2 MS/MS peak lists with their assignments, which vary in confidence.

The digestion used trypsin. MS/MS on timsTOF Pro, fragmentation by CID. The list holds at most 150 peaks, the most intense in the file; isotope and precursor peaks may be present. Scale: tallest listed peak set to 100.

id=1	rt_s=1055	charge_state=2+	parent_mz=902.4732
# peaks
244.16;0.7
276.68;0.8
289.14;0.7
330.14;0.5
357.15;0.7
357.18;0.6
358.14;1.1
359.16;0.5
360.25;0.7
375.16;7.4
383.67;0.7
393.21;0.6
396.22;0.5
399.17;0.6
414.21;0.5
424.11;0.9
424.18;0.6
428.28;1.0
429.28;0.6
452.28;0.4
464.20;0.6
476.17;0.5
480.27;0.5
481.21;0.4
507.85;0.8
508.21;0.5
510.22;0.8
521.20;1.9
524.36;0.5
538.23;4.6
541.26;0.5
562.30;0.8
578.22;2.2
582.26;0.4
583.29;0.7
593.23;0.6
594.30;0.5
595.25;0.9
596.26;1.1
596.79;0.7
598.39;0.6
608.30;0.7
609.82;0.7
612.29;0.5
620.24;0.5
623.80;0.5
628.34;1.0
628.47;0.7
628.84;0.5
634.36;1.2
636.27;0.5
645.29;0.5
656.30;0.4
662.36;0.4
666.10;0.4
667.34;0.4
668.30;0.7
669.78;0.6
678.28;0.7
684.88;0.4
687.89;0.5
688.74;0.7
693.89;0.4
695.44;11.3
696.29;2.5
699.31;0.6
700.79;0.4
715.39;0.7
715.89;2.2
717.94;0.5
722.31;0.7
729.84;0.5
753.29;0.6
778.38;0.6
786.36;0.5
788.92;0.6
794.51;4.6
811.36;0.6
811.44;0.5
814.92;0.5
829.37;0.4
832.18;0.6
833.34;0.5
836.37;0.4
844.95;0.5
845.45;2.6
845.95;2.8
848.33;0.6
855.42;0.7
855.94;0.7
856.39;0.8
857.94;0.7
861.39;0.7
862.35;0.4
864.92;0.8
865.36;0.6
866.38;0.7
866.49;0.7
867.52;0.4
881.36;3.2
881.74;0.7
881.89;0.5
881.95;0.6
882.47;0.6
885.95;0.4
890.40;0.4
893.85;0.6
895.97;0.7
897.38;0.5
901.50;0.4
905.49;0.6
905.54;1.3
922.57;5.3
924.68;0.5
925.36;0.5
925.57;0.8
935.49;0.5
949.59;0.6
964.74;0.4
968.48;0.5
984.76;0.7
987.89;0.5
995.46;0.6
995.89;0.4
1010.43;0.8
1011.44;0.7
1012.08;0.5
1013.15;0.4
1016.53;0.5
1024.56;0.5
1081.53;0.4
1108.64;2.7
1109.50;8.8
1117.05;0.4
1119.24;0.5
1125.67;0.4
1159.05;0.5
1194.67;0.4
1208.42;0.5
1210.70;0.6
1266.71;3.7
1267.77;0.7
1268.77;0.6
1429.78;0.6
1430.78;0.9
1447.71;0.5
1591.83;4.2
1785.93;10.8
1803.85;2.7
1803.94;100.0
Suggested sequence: NPYYGTWQVPGIALPK
Match probability: 90%
Mods: none
Molecular formula: C87H126N20O22
Stretches of unproven order: P2-Y3, G11-I12, P15-K16
Fragment assignments: y2 (244.16), b3-H2O (357.15), b3-NH3 (358.14), b3 (375.16), internal WQV (414.21), y4 (428.28), internal PYYG (481.21), internal YGTW (508.21), b4-NH3 (521.20), b4 (538.23), b5-NH3 (578.22), b5 (595.25), y6 (598.39), a6 (668.30), b6-H2O (678.28), y7 (695.44), b6 (696.29), y13++ (715.39), y8 (794.51), y15++ (845.45), y15++ iso1 (845.95), y9-NH3 (905.54), y9 (922.57), b8 (1010.43), b8 iso1 (1011.44), y10 (1108.64), b9 (1109.50), y12 (1266.71), y13 (1429.78), y13 iso1 (1430.78), b13 (1447.71), p (1803.94)

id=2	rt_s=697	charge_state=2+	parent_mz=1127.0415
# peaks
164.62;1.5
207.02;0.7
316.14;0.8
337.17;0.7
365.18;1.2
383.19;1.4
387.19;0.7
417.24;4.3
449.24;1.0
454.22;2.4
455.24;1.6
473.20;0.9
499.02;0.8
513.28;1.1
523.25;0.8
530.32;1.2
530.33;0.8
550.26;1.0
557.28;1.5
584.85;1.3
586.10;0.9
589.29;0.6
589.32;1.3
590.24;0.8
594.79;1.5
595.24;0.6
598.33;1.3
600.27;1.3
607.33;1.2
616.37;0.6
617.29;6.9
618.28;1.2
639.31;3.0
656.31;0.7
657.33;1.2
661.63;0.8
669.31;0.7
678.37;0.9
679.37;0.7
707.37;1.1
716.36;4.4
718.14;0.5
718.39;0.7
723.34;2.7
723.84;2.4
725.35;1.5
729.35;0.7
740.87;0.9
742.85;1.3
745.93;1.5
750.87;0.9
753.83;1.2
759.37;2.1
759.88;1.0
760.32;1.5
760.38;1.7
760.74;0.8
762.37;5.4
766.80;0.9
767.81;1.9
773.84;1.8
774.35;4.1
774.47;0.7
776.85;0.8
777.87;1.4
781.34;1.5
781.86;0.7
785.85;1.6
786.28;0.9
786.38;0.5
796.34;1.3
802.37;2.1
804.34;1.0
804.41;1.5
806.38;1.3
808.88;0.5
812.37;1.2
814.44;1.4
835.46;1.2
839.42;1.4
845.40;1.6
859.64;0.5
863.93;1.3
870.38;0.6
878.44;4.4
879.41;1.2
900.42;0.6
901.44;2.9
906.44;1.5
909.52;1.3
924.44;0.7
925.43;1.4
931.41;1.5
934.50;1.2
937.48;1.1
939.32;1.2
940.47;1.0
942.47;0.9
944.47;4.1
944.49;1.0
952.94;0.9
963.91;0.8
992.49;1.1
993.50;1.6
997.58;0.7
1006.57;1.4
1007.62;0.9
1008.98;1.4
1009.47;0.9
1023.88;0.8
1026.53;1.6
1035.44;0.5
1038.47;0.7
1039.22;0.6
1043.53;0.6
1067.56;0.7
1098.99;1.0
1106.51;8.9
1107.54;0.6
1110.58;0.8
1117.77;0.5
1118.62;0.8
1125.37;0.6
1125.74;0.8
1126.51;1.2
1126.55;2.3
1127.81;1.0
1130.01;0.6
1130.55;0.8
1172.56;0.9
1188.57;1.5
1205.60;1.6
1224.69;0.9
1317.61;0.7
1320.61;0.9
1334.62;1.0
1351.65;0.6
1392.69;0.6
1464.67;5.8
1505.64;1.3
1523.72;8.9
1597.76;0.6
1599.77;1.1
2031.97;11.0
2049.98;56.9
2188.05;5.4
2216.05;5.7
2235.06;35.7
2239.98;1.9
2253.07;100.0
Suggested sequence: QGP(ox)TSVAYVEVNNNSM(ox)LNVGK
Match probability: 35%
Fragment assignments: y4 (417.24), y5 (530.33), y11-NH3++ (594.79), b7-H2O (639.31), b7 (657.33), b8-H2O (802.37), y8-CH4SO (814.44), y8 (878.44), b9-H2O (901.44), y9 (992.49), y10 (1106.51), b11-NH3 (1130.55), y11-NH3 (1188.57), y11 (1205.60), y12-NH3 (1317.61), y12 (1334.62), b19-H2O (2031.97), b19 (2049.98)